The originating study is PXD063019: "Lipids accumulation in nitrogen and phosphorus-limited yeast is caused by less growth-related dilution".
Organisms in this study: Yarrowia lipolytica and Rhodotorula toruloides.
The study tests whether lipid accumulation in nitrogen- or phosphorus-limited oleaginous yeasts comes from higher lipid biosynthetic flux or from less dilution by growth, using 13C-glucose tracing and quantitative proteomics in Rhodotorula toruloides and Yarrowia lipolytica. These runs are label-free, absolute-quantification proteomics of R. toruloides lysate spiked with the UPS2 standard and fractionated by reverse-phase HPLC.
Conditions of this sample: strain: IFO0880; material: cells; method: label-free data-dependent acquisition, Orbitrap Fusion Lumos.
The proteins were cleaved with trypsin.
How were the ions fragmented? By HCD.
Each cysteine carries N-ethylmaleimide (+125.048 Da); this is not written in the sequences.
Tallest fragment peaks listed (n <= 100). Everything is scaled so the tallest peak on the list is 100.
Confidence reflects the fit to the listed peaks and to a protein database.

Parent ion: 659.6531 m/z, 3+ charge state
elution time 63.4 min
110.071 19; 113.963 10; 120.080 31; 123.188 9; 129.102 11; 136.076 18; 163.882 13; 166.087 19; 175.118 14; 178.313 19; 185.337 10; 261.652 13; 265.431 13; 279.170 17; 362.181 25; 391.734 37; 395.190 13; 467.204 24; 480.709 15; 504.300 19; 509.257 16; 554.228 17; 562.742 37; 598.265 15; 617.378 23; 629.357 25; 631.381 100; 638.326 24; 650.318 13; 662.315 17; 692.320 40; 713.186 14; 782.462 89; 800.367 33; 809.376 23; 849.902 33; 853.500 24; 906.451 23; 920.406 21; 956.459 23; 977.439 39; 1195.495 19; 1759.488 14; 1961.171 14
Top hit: ANSGHPGAPMGM(+15.99)APVAHVLF, probability 95%
Theoretical neutral mass: 1975.9397 Da; Matched intensity: 60%; Bonds covered: 10 of 19
Labelled peaks:
  166.087 y1
  279.170 y2
  782.462 y7
  391.734 y7++
  853.500 y8
  467.204 b5
  692.320 b8
  395.190 b9++
  920.406 b10
  977.439 b11
  562.742 b12++
  1195.495 b13
  598.265 b13++
  800.367 b17++
  849.902 b18++
  906.451 b19++
  480.709 b11-NH3++
  554.228 b12-NH3++
  638.326 prec-CH4SO+++
  504.300 internal-PVAHV
  617.378 internal-PVAHVL
  110.071 immonium H
  120.080 immonium F